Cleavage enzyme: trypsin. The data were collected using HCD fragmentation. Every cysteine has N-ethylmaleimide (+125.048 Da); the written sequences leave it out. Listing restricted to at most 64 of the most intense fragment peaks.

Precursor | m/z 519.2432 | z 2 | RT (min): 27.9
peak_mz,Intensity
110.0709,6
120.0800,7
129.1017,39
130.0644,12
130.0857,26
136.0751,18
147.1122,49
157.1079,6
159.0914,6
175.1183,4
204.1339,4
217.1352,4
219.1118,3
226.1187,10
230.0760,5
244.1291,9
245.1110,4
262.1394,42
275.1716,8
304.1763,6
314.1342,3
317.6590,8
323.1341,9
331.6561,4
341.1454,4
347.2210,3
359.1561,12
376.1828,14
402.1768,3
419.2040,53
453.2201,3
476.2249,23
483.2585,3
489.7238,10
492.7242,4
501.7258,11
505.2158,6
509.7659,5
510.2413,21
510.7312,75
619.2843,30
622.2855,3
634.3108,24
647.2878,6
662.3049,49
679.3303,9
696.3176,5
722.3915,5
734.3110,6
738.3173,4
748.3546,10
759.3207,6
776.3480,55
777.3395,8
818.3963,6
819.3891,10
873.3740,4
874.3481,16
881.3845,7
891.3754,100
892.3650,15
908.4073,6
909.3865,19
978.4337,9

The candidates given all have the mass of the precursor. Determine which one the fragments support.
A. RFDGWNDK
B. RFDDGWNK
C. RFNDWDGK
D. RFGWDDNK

A.

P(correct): 0.99
Assigned peaks:
891.38  b7
510.73  precursor-NH3^2
776.35  b6
419.20  b3
147.11  y1
662.30  b5
262.14  y2
129.10  y1-H2O
619.28  y5
130.09  y1-NH3
634.31  a5
476.22  b4
510.24  precursor-H2O^2
874.35  b7-NH3
376.18  y3
359.16  y3-NH3
748.35  a6
244.13  y2-H2O
881.38  y7
120.08  F immonium
304.18  b2
759.32  b6-NH3
159.09  W immonium
734.31  y6
230.08  int. ND
331.66  b5^2
245.11  y2-NH3
402.18  b3-NH3